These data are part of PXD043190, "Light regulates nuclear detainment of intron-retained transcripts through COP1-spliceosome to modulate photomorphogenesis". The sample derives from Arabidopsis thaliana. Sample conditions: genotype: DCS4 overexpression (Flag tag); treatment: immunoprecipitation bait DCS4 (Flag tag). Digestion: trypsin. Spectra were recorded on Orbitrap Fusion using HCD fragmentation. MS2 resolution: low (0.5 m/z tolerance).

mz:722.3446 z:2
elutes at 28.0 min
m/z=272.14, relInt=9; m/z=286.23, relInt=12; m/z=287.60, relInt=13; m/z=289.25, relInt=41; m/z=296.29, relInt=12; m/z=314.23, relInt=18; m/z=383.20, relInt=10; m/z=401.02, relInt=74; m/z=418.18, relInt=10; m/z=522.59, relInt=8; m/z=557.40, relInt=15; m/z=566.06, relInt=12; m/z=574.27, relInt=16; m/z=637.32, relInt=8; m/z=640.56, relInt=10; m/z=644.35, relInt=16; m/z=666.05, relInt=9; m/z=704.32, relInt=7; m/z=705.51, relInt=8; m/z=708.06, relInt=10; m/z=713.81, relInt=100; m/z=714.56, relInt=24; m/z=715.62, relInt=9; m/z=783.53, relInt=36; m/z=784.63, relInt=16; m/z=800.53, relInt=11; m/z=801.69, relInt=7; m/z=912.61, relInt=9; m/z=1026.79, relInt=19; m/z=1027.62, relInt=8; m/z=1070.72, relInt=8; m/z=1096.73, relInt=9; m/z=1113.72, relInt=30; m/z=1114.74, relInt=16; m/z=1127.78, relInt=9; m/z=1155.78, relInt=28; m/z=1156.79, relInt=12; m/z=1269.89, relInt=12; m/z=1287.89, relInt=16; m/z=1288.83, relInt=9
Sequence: (ac)-ASISNEPERENR
Chance of being right: 0.99
Calculated mass: 1442.6750 Da
Intensity explained: 68%
Bonds covered: 8 of 11
Neutral mass: 1442.675 Da
Order not shown by the fragments: S2-I3, N5-E6, P7-E8
Annotated peaks: precursor-H2O++ 713.81, y(6)++ 401.02, y(2)+ 289.25, y(6)-NH3+ 783.53, b(10)+ 1155.78, b(3)+ 314.23, y(6)-NH3+ isotope 784.63, b(6)+ 644.35, y(4)+ 574.27, y(4)-NH3+ 557.40, a(3)+ 286.23, b(10)+ isotope 1156.79, y(9)++ 566.06, b(11)+ 1269.89, b(3)-H2O+ 296.29, y(6)+ 800.53, y(3)+ 418.18, b(4)-H2O+ 383.20, y(2)-NH3+ 272.14, y(11)++ 666.05, y(8)++ 522.59